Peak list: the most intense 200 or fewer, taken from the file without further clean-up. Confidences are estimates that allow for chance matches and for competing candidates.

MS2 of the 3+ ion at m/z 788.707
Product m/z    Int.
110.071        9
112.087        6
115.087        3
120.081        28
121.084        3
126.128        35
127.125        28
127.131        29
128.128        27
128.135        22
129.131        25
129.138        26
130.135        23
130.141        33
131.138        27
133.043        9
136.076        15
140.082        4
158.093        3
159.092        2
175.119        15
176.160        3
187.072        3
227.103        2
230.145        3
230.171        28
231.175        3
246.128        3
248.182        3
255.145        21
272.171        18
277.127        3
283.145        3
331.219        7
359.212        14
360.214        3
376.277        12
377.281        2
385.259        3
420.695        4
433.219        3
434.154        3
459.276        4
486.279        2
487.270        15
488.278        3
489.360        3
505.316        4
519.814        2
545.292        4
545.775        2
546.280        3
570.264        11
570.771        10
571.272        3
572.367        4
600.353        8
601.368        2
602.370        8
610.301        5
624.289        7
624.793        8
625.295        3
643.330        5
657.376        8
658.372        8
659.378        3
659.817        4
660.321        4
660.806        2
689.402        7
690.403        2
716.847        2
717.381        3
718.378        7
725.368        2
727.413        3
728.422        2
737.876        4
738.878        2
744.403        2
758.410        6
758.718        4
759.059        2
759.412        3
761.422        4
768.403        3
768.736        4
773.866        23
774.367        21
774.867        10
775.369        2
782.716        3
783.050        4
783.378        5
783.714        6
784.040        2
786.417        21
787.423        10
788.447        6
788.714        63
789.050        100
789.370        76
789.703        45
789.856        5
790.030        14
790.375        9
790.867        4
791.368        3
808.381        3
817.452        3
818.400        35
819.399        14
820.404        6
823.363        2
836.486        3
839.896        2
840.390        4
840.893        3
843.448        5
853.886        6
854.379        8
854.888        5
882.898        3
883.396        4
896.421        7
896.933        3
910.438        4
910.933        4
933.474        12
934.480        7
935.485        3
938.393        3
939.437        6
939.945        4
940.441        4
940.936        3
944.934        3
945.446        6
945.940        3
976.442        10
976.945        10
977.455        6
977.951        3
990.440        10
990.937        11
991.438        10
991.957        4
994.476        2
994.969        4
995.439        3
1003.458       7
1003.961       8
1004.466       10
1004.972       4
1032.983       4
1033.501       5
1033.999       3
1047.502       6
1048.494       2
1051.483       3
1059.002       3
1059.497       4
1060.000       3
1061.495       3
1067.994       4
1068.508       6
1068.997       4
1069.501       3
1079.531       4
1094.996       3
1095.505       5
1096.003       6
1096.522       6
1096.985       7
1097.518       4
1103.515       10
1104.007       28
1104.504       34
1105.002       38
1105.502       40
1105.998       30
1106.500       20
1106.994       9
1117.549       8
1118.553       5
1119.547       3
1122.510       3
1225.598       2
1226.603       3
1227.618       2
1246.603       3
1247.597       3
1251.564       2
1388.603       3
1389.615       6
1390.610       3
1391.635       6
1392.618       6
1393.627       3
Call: none found
Measured neutral mass: 2363.099 Da

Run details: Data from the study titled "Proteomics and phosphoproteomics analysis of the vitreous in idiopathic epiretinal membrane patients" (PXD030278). Biological source: Homo sapiens. The sample: material: vitreous humor. The digesting enzyme was trypsin. Instrument = Orbitrap Exploris 480; fragmentation = HCD.